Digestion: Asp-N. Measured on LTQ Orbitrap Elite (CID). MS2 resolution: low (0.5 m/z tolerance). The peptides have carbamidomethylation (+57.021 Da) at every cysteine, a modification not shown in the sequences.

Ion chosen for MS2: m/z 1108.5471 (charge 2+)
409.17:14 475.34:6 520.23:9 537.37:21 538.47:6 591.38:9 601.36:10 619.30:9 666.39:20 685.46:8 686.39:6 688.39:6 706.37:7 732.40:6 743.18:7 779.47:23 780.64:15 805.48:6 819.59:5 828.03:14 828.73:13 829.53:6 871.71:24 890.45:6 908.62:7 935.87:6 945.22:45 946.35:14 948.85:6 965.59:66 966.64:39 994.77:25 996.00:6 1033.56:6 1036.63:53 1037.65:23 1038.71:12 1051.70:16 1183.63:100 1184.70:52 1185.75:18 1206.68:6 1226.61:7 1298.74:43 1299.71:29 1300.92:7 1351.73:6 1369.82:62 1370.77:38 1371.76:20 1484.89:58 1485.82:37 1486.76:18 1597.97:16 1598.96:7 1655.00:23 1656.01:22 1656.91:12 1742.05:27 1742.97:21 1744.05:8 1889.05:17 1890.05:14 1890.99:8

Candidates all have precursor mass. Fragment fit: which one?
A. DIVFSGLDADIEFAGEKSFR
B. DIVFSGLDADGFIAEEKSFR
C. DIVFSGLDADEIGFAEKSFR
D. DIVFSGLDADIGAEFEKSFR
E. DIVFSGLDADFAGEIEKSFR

(E)

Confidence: 99%
Fragment matches: 409.17: y3, 475.34: b4, 520.23: y4-NH3, 537.37: y4, 538.47: y4 isotope, 591.38: a6, 601.36: b6-H2O, 619.30: b6, 666.39: y5, 685.46: y12^2+, 732.40: b7, 743.18: y13^2+, 779.47: y6, 780.64: y6 isotope, 819.59: a8, 828.03: y15^2+, 871.71: y16^2+, 908.62: y7, 945.22: y17^2+, 965.59: y8, 966.64: y8 isotope, 994.77: y18^2+, 1033.56: b10, 1036.63: y9, 1037.65: y9 isotope, 1183.63: y10, 1184.70: y10 isotope, 1298.74: y11, 1299.71: y11 isotope, 1351.73: y12-H2O, 1369.82: y12, 1370.77: y12 isotope, 1484.89: y13, 1485.82: y13 isotope, 1597.97: y14, 1598.96: y14 isotope, 1655.00: y15, 1656.01: y15 isotope, 1742.05: y16, 1742.97: y16 isotope, 1889.05: y17, 1890.05: y17 isotope